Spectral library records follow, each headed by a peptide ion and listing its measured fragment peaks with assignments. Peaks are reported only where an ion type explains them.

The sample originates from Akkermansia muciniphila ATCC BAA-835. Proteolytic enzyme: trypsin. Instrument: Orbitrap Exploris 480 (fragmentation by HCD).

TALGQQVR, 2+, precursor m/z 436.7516
picco 101.071 int. 18 <imm(Q)>
picco 145.097 int. 57 <a2>
picco 155.081 int. 16 <b2-H2O>
picco 158.093 int. 17 <y1-NH3>
picco 173.093 int. 32 <b2>
picco 175.118 int. 62 <y1>
picco 176.124 int. 12 <y1 13C>
picco 350.713 int. 9 <y6 2+>
picco 530.300 int. 12 <y4>
picco 587.327 int. 100 <y5>
picco 599.323 int. 22 <b6>
picco 700.407 int. 83 <y6>
Probability: 0.98

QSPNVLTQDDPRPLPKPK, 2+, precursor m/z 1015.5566
picco 212.103 int. 6 <PN internal>
picco 216.098 int. 3 <b2>
picco 226.155 int. 3 <y2-H2O>
picco 244.166 int. 9 <y2>
picco 311.171 int. 8 <PNV internal>
picco 398.203 int. 2 <SPNV internal>
picco 410.168 int. 6 <b4-NH3>
picco 424.257 int. 3 <PNVL internal>
picco 469.313 int. 5 <y4>
picco 498.268 int. 2 <a5>
picco 508.249 int. 4 <b5-H2O>
picco 509.235 int. 17 <b5-NH3>
picco 526.261 int. 6 <b5>
picco 621.334 int. 3 <b6-H2O>
picco 622.322 int. 8 <b6-NH3>
picco 639.349 int. 4 <b6>
picco 679.450 int. 2 <y6>
picco 689.444 int. 6 <PRPLPK internal>
picco 723.372 int. 3 <b7-NH3>
picco 885.465 int. 2 <b16-NH3 2+>
picco 899.010 int. 2 <y16-H2O 2+>
picco 899.503 int. 4 <y16-NH3 2+>
picco 908.011 int. 25 <y16 2+>
picco 908.511 int. 31 <y16 2+ 13C>
picco 915.583 int. 2 <y8-NH3>
picco 932.604 int. 100 <y8>
picco 1006.556 int. 15 <parent-H2O 2+>
picco 1007.047 int. 58 <parent-NH3 2+>
picco 1047.631 int. 6 <y9>
picco 1080.495 int. 10 <b10-H2O>
picco 1098.506 int. 14 <b10>
picco 1162.655 int. 3 <y10>
picco 1290.714 int. 5 <y11>
picco 1391.769 int. 10 <y12>
picco 1504.846 int. 9 <y13>
Probability: 0.99

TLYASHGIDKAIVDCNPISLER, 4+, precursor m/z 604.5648
picco 110.071 int. 4 <imm(H)>
picco 136.075 int. 9 <imm(Y)>
picco 175.119 int. 13 <y1>
picco 187.144 int. 57 <a2>
picco 215.139 int. 18 <b2>
picco 304.162 int. 4 <y2>
picco 357.711 int. 18 <y6 2+>
picco 378.203 int. 3 <b3>
picco 417.245 int. 8 <y3>
picco 504.278 int. 100 <y4>
picco 579.301 int. 4 <b11 2+>
picco 617.362 int. 20 <y5>
picco 714.416 int. 35 <y6>
picco 730.353 int. 4 <b7>
picco 742.892 int. 4 <b14 2+>
picco 743.394 int. 5 <b14 2+ 13C>
picco 785.387 int. 4 <b15-H2O 2+>
picco 794.397 int. 5 <b15 2+>
picco 842.908 int. 5 <b16-NH3 2+>
picco 851.419 int. 14 <b16 2+>
picco 851.919 int. 17 <b16 2+ 13C>
picco 1046.486 int. 4 <y9>
picco 1145.561 int. 3 <y10>
Probability: 0.99

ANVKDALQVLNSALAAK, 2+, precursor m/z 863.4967
picco 101.071 int. 27 <imm(Q)>
picco 129.102 int. 100 <y1-H2O>
picco 186.087 int. 55 <b2>
picco 201.123 int. 25 <y2-NH3>
picco 218.150 int. 15 <y2>
picco 285.155 int. 19 <b3>
picco 289.187 int. 23 <y3>
picco 402.272 int. 14 <y4>
picco 528.281 int. 29 <b5>
picco 599.316 int. 21 <b6>
picco 627.350 int. 15 <b12 2+>
picco 674.387 int. 19 <y7>
picco 712.397 int. 17 <b7>
picco 721.425 int. 28 <y14 2+>
picco 787.467 int. 31 <y8>
picco 840.453 int. 15 <b8>
picco 886.545 int. 25 <y9>
picco 1014.593 int. 33 <y10>
picco 1127.675 int. 23 <y11>
picco 1198.708 int. 22 <y12>
picco 1313.743 int. 37 <y13>
picco 1314.739 int. 39 <y13 13C>
Probability: 0.99

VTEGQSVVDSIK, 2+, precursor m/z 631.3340
picco 101.071 int. 4 <imm(Q)>
picco 102.055 int. 10 <imm(E)>
picco 129.102 int. 12 <y1-H2O>
picco 130.086 int. 4 <y1-NH3>
picco 147.113 int. 12 <y1>
picco 173.128 int. 53 <a2>
picco 183.113 int. 36 <b2-H2O>
picco 186.087 int. 6 <GQ internal>
picco 201.123 int. 40 <b2>
picco 203.103 int. 17 <TE-CO internal>
picco 213.087 int. 7 <TE-H2O internal>
picco 231.097 int. 21 <TE internal>
picco 260.197 int. 5 <y2>
picco 288.119 int. 8 <TEG internal>
picco 297.120 int. 10 <EGQ-H2O internal>
picco 312.156 int. 19 <b3-H2O>
picco 315.130 int. 5 <EGQ internal>
picco 347.229 int. 18 <y3>
picco 416.177 int. 7 <TEGQ internal>
picco 429.240 int. 3 <y8-H2O 2+>
picco 462.256 int. 25 <y4>
picco 561.324 int. 45 <y5>
picco 572.796 int. 6 <y11-H2O 2+>
picco 581.804 int. 9 <y11 2+>
picco 584.268 int. 3 <b6-H2O>
picco 622.335 int. 7 <parent-H2O 2+>
picco 660.393 int. 23 <y6>
picco 729.410 int. 3 <y7-H2O>
picco 747.425 int. 74 <y7>
picco 858.460 int. 9 <y8-NH3>
picco 875.487 int. 17 <y8>
picco 914.497 int. 4 <y9-H2O>
picco 915.471 int. 8 <y9-NH3>
picco 932.505 int. 100 <y9>
picco 1043.537 int. 16 <y10-H2O>
picco 1061.548 int. 89 <y10>
picco 1162.596 int. 26 <y11>
Probability: 0.99